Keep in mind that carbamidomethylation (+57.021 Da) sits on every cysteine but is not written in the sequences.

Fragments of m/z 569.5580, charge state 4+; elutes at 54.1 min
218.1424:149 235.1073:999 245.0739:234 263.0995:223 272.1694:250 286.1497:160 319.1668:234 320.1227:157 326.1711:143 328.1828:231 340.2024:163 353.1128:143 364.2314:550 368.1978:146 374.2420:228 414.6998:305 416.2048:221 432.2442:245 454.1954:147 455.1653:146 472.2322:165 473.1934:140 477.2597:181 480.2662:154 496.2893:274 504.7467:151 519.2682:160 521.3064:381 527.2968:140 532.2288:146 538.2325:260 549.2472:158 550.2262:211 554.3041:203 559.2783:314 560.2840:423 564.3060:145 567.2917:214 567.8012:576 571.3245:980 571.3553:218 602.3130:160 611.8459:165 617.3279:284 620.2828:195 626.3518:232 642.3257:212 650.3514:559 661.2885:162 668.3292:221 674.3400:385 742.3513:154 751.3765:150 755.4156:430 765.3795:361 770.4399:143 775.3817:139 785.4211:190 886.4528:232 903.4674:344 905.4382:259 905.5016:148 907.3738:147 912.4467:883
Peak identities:
912.4467: y8
567.8012: b10-NH3^2
650.3514: y6
364.2314: b3
755.4156: b6
521.3064: y5
765.3795: y7
617.3279: b11-NH3^2
374.2420: y4
642.3257: b5
504.7467: y9-NH3^2
527.2968: b4
Candidates, best first: {"IIHYDLKPGNVLFDEFGVAK": 0.90}
Formula: C108H163N25O29
Theoretical neutral mass: 2274.2049 Da
Cleavages seen: 9 of 19
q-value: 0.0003

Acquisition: Sample origin: Arabidopsis thaliana. Sample details: extract: IgG bead affinity purification, in-gel tryptic digest. Digestion: trypsin. Data were collected on maXis.